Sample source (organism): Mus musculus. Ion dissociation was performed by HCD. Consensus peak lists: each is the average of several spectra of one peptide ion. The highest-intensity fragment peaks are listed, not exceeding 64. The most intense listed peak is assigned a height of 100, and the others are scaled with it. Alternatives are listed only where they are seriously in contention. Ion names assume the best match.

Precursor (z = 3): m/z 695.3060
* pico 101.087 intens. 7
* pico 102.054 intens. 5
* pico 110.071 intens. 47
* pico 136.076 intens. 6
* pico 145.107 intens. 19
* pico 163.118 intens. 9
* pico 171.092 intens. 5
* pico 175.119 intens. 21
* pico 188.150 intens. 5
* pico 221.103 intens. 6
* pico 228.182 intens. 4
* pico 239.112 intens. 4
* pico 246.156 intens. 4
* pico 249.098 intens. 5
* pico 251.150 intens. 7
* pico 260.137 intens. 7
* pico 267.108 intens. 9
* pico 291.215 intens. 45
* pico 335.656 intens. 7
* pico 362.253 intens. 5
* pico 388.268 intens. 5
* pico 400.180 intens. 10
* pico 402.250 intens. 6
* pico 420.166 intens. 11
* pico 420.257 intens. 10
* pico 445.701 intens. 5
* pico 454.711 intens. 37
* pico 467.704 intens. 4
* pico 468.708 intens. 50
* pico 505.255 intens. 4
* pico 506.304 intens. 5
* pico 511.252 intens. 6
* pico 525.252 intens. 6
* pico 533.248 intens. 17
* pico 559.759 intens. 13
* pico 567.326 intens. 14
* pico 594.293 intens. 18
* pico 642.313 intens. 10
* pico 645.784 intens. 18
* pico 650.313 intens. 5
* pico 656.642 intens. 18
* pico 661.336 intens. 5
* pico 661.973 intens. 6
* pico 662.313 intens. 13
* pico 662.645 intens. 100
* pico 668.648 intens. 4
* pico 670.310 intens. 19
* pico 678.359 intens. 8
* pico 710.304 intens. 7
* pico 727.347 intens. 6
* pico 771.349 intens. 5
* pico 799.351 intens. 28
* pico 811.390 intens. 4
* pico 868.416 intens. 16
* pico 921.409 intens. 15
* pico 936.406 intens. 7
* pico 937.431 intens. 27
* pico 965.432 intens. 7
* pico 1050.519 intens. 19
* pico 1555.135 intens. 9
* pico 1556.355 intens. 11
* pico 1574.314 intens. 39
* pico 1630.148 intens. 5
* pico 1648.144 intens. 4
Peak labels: 291.215 -> y1 +K[iTRAQ4plex], 420.257 -> y2 +E, 567.326 -> y3 +F, 811.390 -> y5 +DE, 868.416 -> y6 +G, 260.137 -> b1 +[iTRAQ4plex]-D, 420.166 -> b2 +C[Carbamidomethyl], 533.248 -> b3 +L, 670.310 -> b4 +H, 335.656 -> b4++, 799.351 -> b5 +E, 400.180 -> b5++, 936.406 -> b6 +H, 468.708 -> b6++, 525.252 -> b7++ +L, 402.250 -> y2-H2O, 678.359 -> y4-H2O, 937.431 -> y7-H3PO4, 1050.519 -> y8-H3PO4, 594.293 -> y9-H3PO4++, 727.347 -> y11-H3PO4++, 559.759 -> b8-H3PO4++, 645.784 -> b10-H3PO4++, 710.304 -> b11-H3PO4++, 505.255 -> a3, 642.313 -> a4, 771.349 -> a5, 662.645 -> p-H3PO4+++, 239.112 -> HE-CO internal, 249.098 -> HE-H2O internal, 251.150 -> LH internal, 267.108 -> HE internal, 102.054 -> imm(E), 110.071 -> imm(H), 145.107 -> tag ion
Proposed peptide: [iTRAQ4plex]-DC[Carbamidomethyl]LHEHLS[Phospho]GDEFEK[iTRAQ4plex] (prob. 99%)
Molecular formula: C80[13C]6H131N22[15N]2O32PS | Calculated mass: 2082.8962 Da | Share of listed intensity explained: 68% | Bonds covered: 12 of 13 | Stretches of unproven order: D10-E11